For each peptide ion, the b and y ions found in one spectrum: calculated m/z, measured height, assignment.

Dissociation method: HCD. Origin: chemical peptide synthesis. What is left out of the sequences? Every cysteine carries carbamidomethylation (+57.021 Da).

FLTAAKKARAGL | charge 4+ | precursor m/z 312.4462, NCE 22
{132.102, 3} y1;
{261.160, 5} b2;
{272.180, 1} y8³⁺;
{308.200, 2} y6²⁺;
{329.542, 28} y10³⁺;
{329.875, 17} b9³⁺;
{362.207, 2} b3;
{367.236, 43} y11³⁺;
{372.248, 7} y7²⁺;
{372.561, 4} b11³⁺;
{407.767, 19} y8²⁺;
{416.262, 1} y4;
{443.285, 65} y9²⁺;
{487.299, 7} y5;
{493.809, 100} y10²⁺;
{494.309, 53} b9²⁺;
{615.394, 10} y6;
{743.489, 2} y7;
{814.526, 1} y8

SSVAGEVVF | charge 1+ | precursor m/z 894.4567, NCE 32
{265.155, 32} y2;
{274.140, 55} b3;
{345.177, 52} b4;
{402.198, 22} b5;
{531.241, 100} b6;
{630.309, 36} b7;
{729.378, 17} b8

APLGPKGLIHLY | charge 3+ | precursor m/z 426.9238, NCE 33
{169.097, 53} b2;
{182.081, 78} y1;
{282.181, 3} b3;
{295.165, 73} y2;
{329.700, 7} y5²⁺;
{339.203, 8} b4;
{422.258, 15} y7²⁺;
{432.224, 66} y3;
{470.784, 37} y8²⁺;
{492.803, 9} b10²⁺;
{499.295, 100} y9²⁺;
{545.308, 36} y4;
{549.345, 9} b11²⁺;
{555.837, 87} y10²⁺;
{564.350, 4} b6;
{604.364, 49} y11²⁺;
{658.392, 14} y5;
{715.414, 52} y6;
{734.456, 9} b8;
{843.509, 18} y7;
{847.540, 19} b9;
{940.561, 10} y8;
{997.583, 19} y9;
{1110.667, 3} y10

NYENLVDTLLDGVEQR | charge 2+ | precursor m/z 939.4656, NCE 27
{175.119, 6} y1;
{278.114, 32} b2;
{303.178, 13} y2;
{407.156, 28} b3;
{432.220, 28} y3;
{521.199, 23} b4;
{531.289, 4} y4;
{588.310, 45} y5;
{634.283, 52} b5;
{703.337, 43} y6;
{733.352, 16} b6;
{800.912, 1} y14²⁺;
{816.421, 47} y7;
{848.378, 4} b7;
{929.505, 24} y8;
{949.426, 5} b8;
{1030.553, 29} y9;
{1062.510, 5} b9;
{1145.580, 100} y10;
{1175.594, 3} b10;
{1244.648, 71} y11;
{1290.621, 2} b11;
{1357.732, 16} y12;
{1446.711, 1} b13;
{1471.775, 22} y13;
{1600.818, 11} y14

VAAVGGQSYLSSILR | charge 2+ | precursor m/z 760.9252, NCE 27
{171.113, 24} b2;
{175.119, 5} y1;
{242.150, 64} b3;
{288.203, 6} y2;
{341.218, 17} b4;
{398.240, 4} b5;
{401.287, 3} y3;
{455.261, 2} b6;
{488.319, 8} y4;
{575.351, 19} y5;
{583.320, 5} b7;
{590.820, 3} y11²⁺;
{640.354, 20} y12²⁺;
{670.352, 2} b8;
{675.872, 17} y13²⁺;
{688.435, 17} y6;
{711.391, 5} y14²⁺;
{833.415, 2} b9;
{851.499, 15} y7;
{938.531, 33} y8;
{946.499, 2} b10;
{1066.589, 10} y9;
{1123.611, 25} y10;
{1180.632, 100} y11;
{1279.700, 13} y12;
{1350.738, 7} y13

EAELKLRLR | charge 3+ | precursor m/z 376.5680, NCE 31
{175.119, 17} y1;
{201.087, 6} b2;
{222.656, 3} y3²⁺;
{279.198, 27} y4²⁺;
{288.203, 7} y2;
{343.245, 65} y5²⁺;
{399.787, 100} y6²⁺;
{444.304, 2} y3;
{464.309, 71} y7²⁺;
{499.827, 30} y8²⁺;
{557.388, 6} y4;
{685.483, 2} y5

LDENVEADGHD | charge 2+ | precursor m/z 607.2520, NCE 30
{229.118, 73} b2;
{271.104, 19} y2;
{328.125, 26} y3;
{358.161, 18} b3;
{443.152, 31} y4;
{472.204, 17} b4;
{514.189, 57} y5;
{571.272, 15} b5;
{643.232, 100} y6;
{742.300, 41} y7;
{856.343, 37} y8;
{985.386, 37} y9;
{1100.413, 32} y10

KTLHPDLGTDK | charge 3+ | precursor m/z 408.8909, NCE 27
{147.113, 20} y1;
{240.650, 5} b4²⁺;
{262.140, 6} y2;
{343.234, 2} b3;
{346.690, 6} b6²⁺;
{363.187, 4} y3;
{373.190, 100} y7²⁺;
{420.209, 14} y4;
{441.719, 34} y8²⁺;
{480.293, 34} b4;
{498.261, 6} y9²⁺;
{533.293, 28} y5;
{539.780, 14} b10²⁺;
{548.785, 47} y10²⁺;
{648.320, 26} y6;
{692.373, 3} b6;
{745.373, 65} y7;
{882.432, 4} y8

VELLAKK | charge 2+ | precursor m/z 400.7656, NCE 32
{147.113, 100} y1;
{229.118, 76} b2;
{275.208, 41} y2;
{346.245, 45} y3;
{459.329, 31} y4;
{572.413, 81} y5;
{701.456, 84} y6

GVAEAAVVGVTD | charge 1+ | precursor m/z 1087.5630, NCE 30
{228.134, 15} b3;
{235.092, 11} y2;
{428.214, 37} b5;
{499.251, 88} b6;
{598.320, 100} b7;
{697.388, 12} b8;
{754.409, 34} b9